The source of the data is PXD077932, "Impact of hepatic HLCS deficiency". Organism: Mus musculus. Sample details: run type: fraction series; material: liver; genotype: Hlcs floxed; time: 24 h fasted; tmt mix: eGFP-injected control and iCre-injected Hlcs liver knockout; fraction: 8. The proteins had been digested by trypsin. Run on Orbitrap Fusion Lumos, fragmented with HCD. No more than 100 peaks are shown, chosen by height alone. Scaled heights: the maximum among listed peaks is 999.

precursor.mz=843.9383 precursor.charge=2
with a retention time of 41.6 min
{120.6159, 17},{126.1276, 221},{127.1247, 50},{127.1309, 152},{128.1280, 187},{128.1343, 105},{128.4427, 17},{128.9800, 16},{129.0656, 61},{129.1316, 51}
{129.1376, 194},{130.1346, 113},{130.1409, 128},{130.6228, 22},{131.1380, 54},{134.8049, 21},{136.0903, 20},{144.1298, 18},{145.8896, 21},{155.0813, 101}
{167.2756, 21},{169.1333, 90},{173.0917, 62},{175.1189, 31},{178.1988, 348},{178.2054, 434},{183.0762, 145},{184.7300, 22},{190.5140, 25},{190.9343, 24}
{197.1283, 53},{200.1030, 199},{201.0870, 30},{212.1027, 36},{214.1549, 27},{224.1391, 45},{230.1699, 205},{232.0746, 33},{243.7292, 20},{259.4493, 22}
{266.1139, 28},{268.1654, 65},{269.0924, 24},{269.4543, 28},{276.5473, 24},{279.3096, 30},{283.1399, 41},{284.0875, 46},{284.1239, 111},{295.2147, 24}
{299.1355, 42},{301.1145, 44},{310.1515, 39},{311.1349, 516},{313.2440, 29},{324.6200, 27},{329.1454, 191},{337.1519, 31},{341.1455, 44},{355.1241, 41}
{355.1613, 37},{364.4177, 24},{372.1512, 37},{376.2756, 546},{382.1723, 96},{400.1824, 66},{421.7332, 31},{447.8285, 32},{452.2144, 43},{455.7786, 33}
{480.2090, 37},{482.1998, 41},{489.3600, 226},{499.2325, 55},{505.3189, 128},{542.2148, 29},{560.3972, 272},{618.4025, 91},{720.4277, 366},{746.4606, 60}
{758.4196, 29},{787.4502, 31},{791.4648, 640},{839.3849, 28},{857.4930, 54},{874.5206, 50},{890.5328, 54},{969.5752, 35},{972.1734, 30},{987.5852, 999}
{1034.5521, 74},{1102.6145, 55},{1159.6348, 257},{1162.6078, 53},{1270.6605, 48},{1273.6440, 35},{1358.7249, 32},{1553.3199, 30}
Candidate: EAQAQGDPVAC[Carbamidomethyl]AIK[TMT6plex]
Estimated confidence: almost certain
Runners-up: none
Modified residues: carbamidomethylation on C11 and a TMT 6/10/11-plex tag on K14 | Chemical formula: C68[13C]4H120N19[15N]O24S | Calculated mass: 1685.8610 Da | Intensity explained: 69% | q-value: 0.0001 | Species: Mus musculus | Precursor neutral mass: 1685.862 Da | Stretches of unproven order: E1-A2
Peak assignments:
ion	m/z
tag reporter	126.1276
tag reporter	127.1247
tag reporter	127.1309
tag reporter	128.1280
tag reporter	128.1343
tag reporter	129.1316
tag reporter	129.1376
tag reporter	130.1346
tag reporter	130.1409
tag reporter	131.1380
int. PV-CO	169.1333
a2	173.0917
b2-H2O	183.0762
int. PV	197.1283
int. AQ	200.1030
b2	201.0870
tag ion	230.1699
int. AC[Carbamidomethyl]	232.0746
int. PVA	268.1654
int. QGD	301.1145
b3-H2O	311.1349
b3	329.1454
int. AQGD	372.1512
y1	376.2756
b4-H2O	382.1723
b4	400.1824
y2	489.3600
int. PVAC[Carbamidomethyl]A	499.2325
y3	560.3972
y4	720.4277
y5	791.4648
y6	890.5328
y7	987.5852
y8	1102.6145
y9	1159.6348
y10-NH3	1270.6605
y11	1358.7249